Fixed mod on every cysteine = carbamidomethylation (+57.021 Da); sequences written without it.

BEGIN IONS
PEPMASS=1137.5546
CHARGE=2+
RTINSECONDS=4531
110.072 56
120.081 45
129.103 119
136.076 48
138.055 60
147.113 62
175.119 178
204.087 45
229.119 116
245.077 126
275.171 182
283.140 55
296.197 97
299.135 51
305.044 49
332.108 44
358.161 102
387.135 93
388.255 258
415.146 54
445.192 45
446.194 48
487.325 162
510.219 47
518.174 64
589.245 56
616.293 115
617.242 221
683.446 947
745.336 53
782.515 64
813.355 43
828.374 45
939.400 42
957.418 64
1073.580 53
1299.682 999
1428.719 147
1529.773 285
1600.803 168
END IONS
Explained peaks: 147.11 = y1 | 275.17 = y3 | 388.26 = y4 | 487.33 = y5 | 683.45 = y7 | 782.52 = y8 | 1073.58 = y10 | 1299.68 = y12 | 1428.72 = y13 | 1529.77 = y14 | 1600.80 = y15 | 229.12 = b2 | 358.16 = b3 | 445.19 = b4 | 745.34 = b7 | 129.10 = y1-H2O | 828.37 = b8-H2O | 957.42 = b9-H2O | 245.08 = int DE | 296.20 = int VPV | 332.11 = int DES | 387.14 = int PEC | 518.17 = int PECM | 617.24 = int PECMV
Match: IDESTQATEPECMVPVVLGAK
Confidence: high, 99%
Molecular formula: C96H160N24O35S2
Monoisotopic mass: 2273.0919 Da
Matched intensity: 82%
Cleavages seen: 14 of 20
Protein match: Regulator of nonsense transcripts 1 (UPF1, Q92900)
Position in protein: 646-666
Organism: Homo sapiens
Order taken from the database: I1-D2, T5-Q6, P10-E11, C12-M13, P15-V16, G19-A20

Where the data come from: Taxonomy: Homo sapiens. Experimental condition: material: bladder tissue; method: LC-MS/MS, Q Exactive HF. Fragmentation mode: HCD.